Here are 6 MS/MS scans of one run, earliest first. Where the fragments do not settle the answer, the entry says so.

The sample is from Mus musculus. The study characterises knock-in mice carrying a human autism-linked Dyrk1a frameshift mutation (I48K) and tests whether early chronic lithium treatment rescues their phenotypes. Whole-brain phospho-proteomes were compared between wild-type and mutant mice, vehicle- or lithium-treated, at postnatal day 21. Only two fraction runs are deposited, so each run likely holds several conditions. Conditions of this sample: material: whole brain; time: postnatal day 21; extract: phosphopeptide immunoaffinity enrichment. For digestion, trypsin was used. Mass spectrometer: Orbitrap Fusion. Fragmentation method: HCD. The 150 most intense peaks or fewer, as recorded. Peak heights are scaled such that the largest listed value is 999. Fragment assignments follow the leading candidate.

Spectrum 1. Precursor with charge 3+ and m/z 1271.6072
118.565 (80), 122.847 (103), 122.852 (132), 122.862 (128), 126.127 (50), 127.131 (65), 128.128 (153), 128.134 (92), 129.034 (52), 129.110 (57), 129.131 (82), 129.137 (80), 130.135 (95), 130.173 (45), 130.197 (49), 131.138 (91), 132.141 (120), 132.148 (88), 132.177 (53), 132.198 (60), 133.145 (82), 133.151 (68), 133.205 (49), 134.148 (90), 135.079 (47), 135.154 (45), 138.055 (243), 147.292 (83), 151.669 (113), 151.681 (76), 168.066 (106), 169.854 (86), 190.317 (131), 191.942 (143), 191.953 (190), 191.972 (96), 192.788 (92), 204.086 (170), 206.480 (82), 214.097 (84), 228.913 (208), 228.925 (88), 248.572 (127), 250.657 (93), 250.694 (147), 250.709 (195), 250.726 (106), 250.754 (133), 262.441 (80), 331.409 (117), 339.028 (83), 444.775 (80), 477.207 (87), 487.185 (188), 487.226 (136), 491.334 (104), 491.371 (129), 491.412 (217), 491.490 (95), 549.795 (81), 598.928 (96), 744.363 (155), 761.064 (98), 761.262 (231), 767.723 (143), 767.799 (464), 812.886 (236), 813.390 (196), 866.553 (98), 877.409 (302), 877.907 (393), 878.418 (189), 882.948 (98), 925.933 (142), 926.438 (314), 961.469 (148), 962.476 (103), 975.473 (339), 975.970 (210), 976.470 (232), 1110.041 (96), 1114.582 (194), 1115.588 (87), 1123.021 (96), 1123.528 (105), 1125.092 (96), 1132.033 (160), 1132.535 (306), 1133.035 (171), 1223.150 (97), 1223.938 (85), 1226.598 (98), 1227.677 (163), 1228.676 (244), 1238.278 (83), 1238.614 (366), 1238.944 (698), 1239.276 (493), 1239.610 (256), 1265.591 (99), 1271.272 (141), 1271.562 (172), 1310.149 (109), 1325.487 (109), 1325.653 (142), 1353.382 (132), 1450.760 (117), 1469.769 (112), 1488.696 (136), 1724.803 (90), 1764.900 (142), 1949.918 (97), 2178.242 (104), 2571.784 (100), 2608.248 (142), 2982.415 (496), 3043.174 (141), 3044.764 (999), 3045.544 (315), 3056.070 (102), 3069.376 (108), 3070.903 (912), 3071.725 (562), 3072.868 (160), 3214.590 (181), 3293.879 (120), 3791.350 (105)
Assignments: 1238.944 parent-H3PO4+++ iso2; 1239.276 parent-H3PO4+++ iso3; 877.907 b14++ iso1; 1238.614 parent-H3PO4+++ iso1; 975.473 b16++; 926.438 b15++ iso1; 1132.535 b19++ iso1; 877.409 b14++; 1228.676 y13+ iso1; 812.886 b13++; 976.470 b16++ iso2; 975.970 b16++ iso1; 813.390 b13++ iso1; 1114.582 b7+; 1133.035 b19++ iso2; 1227.677 y13+; 1132.033 b19++; 744.363 b12++; 128.128 tag reporter; 925.933 b15++; 132.141 tag reporter; 1450.760 y16-H3PO4+; 3069.376 y31+; 1123.528 b19-H2O++ iso1; 1949.918 b16+; 1123.021 b19-H2O++; 130.135 tag reporter; 128.134 tag reporter; 131.138 tag reporter; 134.148 tag reporter; 132.148 tag reporter; 1115.588 b7+ iso1; 1238.278 parent-H3PO4+++; 133.145 tag reporter; 129.131 tag reporter; 129.137 tag reporter; 133.151 tag reporter; 127.131 tag reporter; 126.127 tag reporter; 135.154 tag reporter
Proposed peptide: [TMTpro]-SRPPEQDGSGGDHEPVPSEPGS[Phospho]PTTTVAATAAAPR with an M+2 precursor, probability 85%
Monoisotopic mass: 3809.7818 Da; Explained intensity: 35%; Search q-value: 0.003; Source protein: Family with sequence similarity 8, member A1 (Fam8a1, Q3URQ4); Protein positions: 10-44

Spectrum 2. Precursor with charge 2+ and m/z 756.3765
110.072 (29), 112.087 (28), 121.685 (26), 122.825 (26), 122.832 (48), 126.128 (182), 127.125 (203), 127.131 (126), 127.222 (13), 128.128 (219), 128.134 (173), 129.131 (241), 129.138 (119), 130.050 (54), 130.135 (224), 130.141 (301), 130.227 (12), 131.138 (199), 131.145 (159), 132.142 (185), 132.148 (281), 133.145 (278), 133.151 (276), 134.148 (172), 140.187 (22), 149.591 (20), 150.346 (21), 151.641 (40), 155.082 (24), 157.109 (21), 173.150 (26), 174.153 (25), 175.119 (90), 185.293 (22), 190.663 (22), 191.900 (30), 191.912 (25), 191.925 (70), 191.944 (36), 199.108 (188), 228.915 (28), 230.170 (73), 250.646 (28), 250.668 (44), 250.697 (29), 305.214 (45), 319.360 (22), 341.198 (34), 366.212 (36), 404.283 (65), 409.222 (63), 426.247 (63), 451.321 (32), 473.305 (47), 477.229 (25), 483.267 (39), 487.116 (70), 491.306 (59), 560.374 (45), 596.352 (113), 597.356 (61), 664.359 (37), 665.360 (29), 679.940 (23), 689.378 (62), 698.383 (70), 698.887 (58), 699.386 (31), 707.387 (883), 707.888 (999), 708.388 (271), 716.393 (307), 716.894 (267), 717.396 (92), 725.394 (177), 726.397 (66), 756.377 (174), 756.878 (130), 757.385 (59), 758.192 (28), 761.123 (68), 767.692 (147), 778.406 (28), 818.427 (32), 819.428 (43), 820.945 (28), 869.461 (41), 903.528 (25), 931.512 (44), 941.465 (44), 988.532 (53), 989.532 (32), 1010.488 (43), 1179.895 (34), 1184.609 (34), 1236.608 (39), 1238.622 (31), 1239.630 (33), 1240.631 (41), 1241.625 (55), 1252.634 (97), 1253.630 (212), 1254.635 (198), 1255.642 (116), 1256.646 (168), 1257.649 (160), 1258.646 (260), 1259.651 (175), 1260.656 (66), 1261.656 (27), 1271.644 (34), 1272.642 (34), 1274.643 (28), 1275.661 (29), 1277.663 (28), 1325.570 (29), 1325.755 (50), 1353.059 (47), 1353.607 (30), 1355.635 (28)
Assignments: 707.888 parent-H3PO4++ iso1; 707.387 parent-H3PO4++; 130.141 tag reporter; 132.148 tag reporter; 133.145 tag reporter; 133.151 tag reporter; 708.388 parent-H3PO4++ iso2; 129.131 tag reporter; 130.135 tag reporter; 128.128 tag reporter; 127.125 tag reporter; 131.138 tag reporter; 132.142 tag reporter; 126.128 tag reporter; 725.394 y7+; 756.377 parent++; 128.134 tag reporter; 134.148 tag reporter; 131.145 tag reporter; 756.878 parent++ iso1; 127.131 tag reporter; 129.138 tag reporter; 596.352 y6+; 175.119 y1+; 726.397 y7+ iso1; 404.283 b1+; 426.247 y4+; 409.222 y4-NH3+; 689.378 b4-H3PO4+; 597.356 y6+ iso1; 757.385 parent++ iso2; 988.532 b7-H3PO4+; 473.305 b2-H3PO4+; 305.214 cleaved tag; 941.465 y9+; 931.512 b6-H3PO4+; 1010.488 y10-H3PO4+; 483.267 y5+; 818.427 b5-H3PO4+; 989.532 b7-H3PO4+ iso1; 112.087 imm R-NH3; 157.109 y1-H2O+
Proposed peptide: [TMTpro]-VS[Phospho]TDELGPPGR, probability 95%
Monoisotopic mass: 1510.7353 Da; Explained intensity: 60%; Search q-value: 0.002; Source protein: Phospholipid phosphatase-related protein type 3 (Plppr3, Q7TPB0); Protein positions: 319-329

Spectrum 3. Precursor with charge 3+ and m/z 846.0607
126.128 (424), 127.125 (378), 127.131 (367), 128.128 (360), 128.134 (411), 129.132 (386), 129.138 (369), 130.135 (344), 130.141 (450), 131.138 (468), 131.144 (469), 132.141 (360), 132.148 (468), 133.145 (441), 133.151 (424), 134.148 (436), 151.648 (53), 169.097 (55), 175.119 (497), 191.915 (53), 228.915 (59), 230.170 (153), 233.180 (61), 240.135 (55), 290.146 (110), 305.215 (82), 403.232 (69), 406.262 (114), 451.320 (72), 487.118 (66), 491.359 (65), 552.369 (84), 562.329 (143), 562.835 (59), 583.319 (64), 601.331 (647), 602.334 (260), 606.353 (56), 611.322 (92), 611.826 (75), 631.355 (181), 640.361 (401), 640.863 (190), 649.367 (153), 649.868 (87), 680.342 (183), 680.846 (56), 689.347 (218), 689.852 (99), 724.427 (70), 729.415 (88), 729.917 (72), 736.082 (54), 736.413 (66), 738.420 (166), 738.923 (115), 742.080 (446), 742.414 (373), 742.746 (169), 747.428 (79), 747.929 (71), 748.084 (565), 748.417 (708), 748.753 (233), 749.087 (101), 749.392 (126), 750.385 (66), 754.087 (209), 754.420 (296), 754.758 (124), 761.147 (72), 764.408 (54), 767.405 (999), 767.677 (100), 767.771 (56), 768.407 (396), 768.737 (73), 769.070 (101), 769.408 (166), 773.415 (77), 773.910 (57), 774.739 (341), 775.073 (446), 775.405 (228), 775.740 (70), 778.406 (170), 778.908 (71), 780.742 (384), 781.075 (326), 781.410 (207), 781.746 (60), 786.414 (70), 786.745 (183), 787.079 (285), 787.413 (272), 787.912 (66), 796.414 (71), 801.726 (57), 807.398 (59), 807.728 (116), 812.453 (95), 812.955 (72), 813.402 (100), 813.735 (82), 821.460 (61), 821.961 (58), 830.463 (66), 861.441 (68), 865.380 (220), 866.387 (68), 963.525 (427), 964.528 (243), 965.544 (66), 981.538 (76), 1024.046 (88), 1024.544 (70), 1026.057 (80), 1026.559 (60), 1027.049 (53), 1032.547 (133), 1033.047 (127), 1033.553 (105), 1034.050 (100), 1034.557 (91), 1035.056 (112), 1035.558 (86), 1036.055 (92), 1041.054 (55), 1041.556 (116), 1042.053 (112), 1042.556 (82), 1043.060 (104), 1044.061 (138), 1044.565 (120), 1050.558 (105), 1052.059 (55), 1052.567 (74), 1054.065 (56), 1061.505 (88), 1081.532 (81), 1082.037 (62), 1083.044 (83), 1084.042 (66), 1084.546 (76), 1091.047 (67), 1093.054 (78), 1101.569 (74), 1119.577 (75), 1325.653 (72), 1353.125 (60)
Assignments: 767.405 y7-H3PO4+; 601.331 y5+; 175.119 y1+; 131.144 tag reporter; 131.138 tag reporter; 132.148 tag reporter; 130.141 tag reporter; 133.145 tag reporter; 134.148 tag reporter; 963.525 y9-H3PO4+; 133.151 tag reporter; 126.128 tag reporter; 128.134 tag reporter; 768.407 y7-H3PO4+ iso1; 129.132 tag reporter; 127.125 tag reporter; 129.138 tag reporter; 127.131 tag reporter; 128.128 tag reporter; 132.141 tag reporter; 130.135 tag reporter; 602.334 y5+ iso1; 964.528 y9-H3PO4+ iso1; 865.380 y7+; 689.347 b7-H3PO4++; 769.408 y7-H3PO4+ iso2; 562.329 b5-H3PO4++; 406.262 b1+; 290.146 y2+; 1050.558 y10-H3PO4+; 813.402 parent-H3PO4+++; 689.852 b7-H3PO4++ iso1; 611.322 b5++; 1061.505 y9+; 305.215 cleaved tag; 813.735 parent-H3PO4+++ iso1; 611.826 b5++ iso1; 403.232 y3+; 866.387 y7+ iso1; 583.319 y5-H2O+; 562.835 b5-H3PO4++ iso1
Proposed peptide: [TMTpro]-TSS[Phospho]K[TMTpro]ES[Phospho]SPVPS[Phospho]PTLDR, probability 80%; [TMTpro]-TS[Phospho]SK[TMTpro]ES[Phospho]SPVPS[Phospho]PTLDR, probability 10%; [TMTpro]-TSS[Phospho]K[TMTpro]ESS[Phospho]PVPS[Phospho]PTLDR, probability 5%
The peaks do not settle the modification site.
Source protein: Spectrin beta chain, non-erythrocytic 1 (Sptbn1, Q62261); Protein positions: 2158-2173

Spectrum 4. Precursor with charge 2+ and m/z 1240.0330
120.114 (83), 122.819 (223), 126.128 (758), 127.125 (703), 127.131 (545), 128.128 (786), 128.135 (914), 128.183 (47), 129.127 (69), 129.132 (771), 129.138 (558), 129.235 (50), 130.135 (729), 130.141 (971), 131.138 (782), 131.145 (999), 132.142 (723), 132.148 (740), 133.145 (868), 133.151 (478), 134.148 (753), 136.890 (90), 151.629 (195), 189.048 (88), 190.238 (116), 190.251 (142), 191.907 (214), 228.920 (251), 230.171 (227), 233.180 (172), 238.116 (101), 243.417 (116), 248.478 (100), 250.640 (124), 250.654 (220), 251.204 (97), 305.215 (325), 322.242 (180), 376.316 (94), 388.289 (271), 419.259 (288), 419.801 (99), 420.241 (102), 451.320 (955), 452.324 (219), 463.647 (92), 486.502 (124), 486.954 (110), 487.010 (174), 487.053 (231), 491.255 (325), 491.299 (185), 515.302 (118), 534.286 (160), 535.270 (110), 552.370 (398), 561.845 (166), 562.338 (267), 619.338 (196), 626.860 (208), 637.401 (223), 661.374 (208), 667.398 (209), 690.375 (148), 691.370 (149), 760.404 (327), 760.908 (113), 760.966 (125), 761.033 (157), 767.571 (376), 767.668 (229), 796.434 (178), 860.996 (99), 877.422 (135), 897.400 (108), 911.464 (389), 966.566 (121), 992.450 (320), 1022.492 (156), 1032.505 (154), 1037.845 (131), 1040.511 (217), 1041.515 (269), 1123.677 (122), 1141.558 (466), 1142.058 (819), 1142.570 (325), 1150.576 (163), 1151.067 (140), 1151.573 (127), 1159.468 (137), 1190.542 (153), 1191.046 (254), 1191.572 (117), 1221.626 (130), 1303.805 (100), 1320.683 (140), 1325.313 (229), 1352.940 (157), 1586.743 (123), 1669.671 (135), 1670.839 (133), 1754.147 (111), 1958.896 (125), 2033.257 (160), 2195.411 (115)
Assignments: 131.145 tag reporter; 130.141 tag reporter; 451.320 y1+; 128.135 tag reporter; 133.145 tag reporter; 128.128 tag reporter; 131.138 tag reporter; 129.132 tag reporter; 126.128 tag reporter; 134.148 tag reporter; 132.148 tag reporter; 130.135 tag reporter; 132.142 tag reporter; 127.125 tag reporter; 129.138 tag reporter; 127.131 tag reporter; 133.151 tag reporter; 305.215 cleaved tag; 992.450 b6+; 419.259 b1+; 1191.046 parent-H3PO4++ iso1; 637.401 y2+; 452.324 y1+ iso1; 619.338 b3+; 1190.542 parent-H3PO4++; 877.422 b5+; 966.566 y5+; 129.127 tag reporter
Proposed peptide: [TMTpro]-NAEEEDS[Phospho]AS[Phospho]DSELWK[TMTpro] with an M+1 precursor, probability 85%
Monoisotopic mass: 2477.0534 Da; Explained intensity: 52%; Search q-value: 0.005; Source protein: Protein FRA10AC1 homolog (Fra10ac1, Q8BP78); Protein positions: 277-291

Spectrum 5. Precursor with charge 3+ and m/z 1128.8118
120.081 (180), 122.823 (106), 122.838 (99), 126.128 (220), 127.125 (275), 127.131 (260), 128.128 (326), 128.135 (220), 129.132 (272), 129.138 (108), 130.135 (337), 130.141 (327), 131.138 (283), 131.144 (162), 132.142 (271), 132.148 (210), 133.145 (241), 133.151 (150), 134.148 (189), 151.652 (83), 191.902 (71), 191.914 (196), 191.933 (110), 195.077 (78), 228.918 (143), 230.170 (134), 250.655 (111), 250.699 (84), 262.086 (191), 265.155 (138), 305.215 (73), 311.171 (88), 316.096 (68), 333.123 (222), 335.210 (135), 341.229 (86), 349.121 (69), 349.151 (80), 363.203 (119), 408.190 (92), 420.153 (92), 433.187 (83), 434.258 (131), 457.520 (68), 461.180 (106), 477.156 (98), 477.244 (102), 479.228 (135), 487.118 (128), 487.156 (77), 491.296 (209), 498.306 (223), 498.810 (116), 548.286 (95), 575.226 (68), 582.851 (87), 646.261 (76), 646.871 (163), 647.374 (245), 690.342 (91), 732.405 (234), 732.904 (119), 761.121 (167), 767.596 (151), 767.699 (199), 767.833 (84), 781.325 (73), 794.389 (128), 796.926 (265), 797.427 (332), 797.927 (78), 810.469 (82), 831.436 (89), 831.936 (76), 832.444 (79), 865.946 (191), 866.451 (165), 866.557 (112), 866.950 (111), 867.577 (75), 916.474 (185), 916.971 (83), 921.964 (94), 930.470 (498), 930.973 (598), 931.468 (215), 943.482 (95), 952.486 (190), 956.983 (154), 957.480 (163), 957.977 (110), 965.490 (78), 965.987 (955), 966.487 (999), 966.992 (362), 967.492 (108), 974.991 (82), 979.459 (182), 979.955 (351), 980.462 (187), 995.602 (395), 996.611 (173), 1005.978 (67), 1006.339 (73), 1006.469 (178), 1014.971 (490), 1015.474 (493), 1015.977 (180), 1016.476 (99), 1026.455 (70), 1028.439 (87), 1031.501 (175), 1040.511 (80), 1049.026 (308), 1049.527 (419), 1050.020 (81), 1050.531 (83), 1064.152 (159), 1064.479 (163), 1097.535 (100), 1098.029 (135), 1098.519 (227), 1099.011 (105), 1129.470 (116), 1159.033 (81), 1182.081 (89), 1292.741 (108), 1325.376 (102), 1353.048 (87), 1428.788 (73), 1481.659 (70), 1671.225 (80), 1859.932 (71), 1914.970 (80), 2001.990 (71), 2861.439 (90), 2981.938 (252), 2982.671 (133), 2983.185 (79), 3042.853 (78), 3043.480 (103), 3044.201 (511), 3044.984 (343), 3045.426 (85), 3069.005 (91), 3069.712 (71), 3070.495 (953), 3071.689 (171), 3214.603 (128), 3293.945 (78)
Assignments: 930.470 y9-CH4SO+; 1015.474 b13-H3PO4++ iso1; 1014.971 b13-H3PO4++; 995.602 b3+; 979.955 b12-H3PO4++ iso1; 130.135 tag reporter; 797.427 b9++ iso1; 130.141 tag reporter; 128.128 tag reporter; 131.138 tag reporter; 127.125 tag reporter; 129.132 tag reporter; 132.142 tag reporter; 796.926 b9++; 127.131 tag reporter; 647.374 b6++ iso1; 133.145 tag reporter; 732.405 b8++; 498.306 b3++; 126.128 tag reporter; 128.135 tag reporter; 931.468 y9-CH4SO+ iso1; 132.148 tag reporter; 134.148 tag reporter; 980.462 b12-H3PO4++ iso2; 979.459 b12-H3PO4++; 120.081 imm F; 1015.977 b13-H3PO4++ iso2; 996.611 b3+ iso1; 646.871 b6++; 131.144 tag reporter; 133.151 tag reporter; 265.155 y2+; 434.258 b1+; 732.904 b8++ iso1; 498.810 b3++ iso1; 866.557 b2+; 1292.741 b6+; 129.138 tag reporter; 1016.476 b13-H3PO4++ iso3; 831.436 b10-H3PO4++; 1028.439 b12++; 832.444 b10-H3PO4++ iso2; 797.927 b9++ iso2; 831.936 b10-H3PO4++ iso1; 781.325 y7-NH3+; 305.215 cleaved tag
Proposed peptide: [TMTpro]-EK[TMTpro]EPAEGNES[Phospho]S[Phospho]EAPS[Phospho]PVNAM[Oxidation]NSFV, probability 85%
Monoisotopic mass: 3383.4204 Da; Explained intensity: 39%; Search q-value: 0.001; Source protein: Neuronal cell adhesion molecule (Nrcam, Q810U4); Protein positions: 1233-1256

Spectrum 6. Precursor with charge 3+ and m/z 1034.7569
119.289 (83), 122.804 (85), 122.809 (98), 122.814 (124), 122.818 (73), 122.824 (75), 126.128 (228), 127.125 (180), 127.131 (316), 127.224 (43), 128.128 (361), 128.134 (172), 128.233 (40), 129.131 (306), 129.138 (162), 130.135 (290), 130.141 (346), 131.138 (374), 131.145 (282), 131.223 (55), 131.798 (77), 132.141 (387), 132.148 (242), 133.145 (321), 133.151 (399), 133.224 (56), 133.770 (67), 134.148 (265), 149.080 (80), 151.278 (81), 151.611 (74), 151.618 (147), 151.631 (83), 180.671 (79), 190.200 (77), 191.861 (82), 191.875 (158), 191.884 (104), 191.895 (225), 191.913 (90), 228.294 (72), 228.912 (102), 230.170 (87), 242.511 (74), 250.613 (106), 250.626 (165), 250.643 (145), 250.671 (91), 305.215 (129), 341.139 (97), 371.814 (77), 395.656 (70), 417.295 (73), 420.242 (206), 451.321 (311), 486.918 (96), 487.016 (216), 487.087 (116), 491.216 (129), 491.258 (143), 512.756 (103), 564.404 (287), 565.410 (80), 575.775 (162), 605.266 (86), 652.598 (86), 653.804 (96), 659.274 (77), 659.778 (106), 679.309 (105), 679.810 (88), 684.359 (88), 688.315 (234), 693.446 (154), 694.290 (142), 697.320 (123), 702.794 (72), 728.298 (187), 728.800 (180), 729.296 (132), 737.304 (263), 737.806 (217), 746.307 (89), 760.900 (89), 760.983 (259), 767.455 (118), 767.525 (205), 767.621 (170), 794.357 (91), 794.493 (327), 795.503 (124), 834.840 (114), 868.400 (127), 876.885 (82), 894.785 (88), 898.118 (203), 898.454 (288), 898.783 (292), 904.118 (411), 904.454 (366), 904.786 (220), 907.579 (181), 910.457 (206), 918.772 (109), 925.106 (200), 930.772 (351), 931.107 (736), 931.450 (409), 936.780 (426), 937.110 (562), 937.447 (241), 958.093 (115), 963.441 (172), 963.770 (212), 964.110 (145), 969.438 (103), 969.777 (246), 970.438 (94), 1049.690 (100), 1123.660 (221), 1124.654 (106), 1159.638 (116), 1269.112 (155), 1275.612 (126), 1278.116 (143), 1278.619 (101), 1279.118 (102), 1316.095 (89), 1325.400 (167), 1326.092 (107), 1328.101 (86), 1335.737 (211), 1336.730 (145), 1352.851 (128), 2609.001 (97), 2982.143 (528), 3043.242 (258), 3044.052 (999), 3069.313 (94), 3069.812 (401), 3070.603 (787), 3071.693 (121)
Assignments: 133.151 tag reporter; 132.141 tag reporter; 131.138 tag reporter; 128.128 tag reporter; 130.141 tag reporter; 794.493 y4+; 133.145 tag reporter; 127.131 tag reporter; 451.321 y1+; 129.131 tag reporter; 130.135 tag reporter; 564.404 y2+; 131.145 tag reporter; 134.148 tag reporter; 132.148 tag reporter; 126.128 tag reporter; 1123.660 y7+; 1335.737 y9+; 420.242 b1+; 907.579 y5+; 127.125 tag reporter; 128.134 tag reporter; 129.138 tag reporter; 693.446 y3+; 1336.730 y9+ iso1; 305.215 cleaved tag; 868.400 b5-H3PO4+; 795.503 y4+ iso1; 1124.654 y7+ iso1; 512.756 b6-H3PO4++; 684.359 b3+; 605.266 b7++; 565.410 y2+ iso1
Proposed peptide: [TMTpro]-DTYS[Phospho]DRSGS[Phospho]S[Phospho]S[Phospho]PDSEITELK[TMTpro], probability 50%; [TMTpro]-DTYS[Phospho]DRS[Phospho]GSS[Phospho]S[Phospho]PDSEITELK[TMTpro], probability 15%; [TMTpro]-DTYS[Phospho]DRS[Phospho]GS[Phospho]SS[Phospho]PDSEITELK[TMTpro], probability 10%
The peaks do not settle the modification site.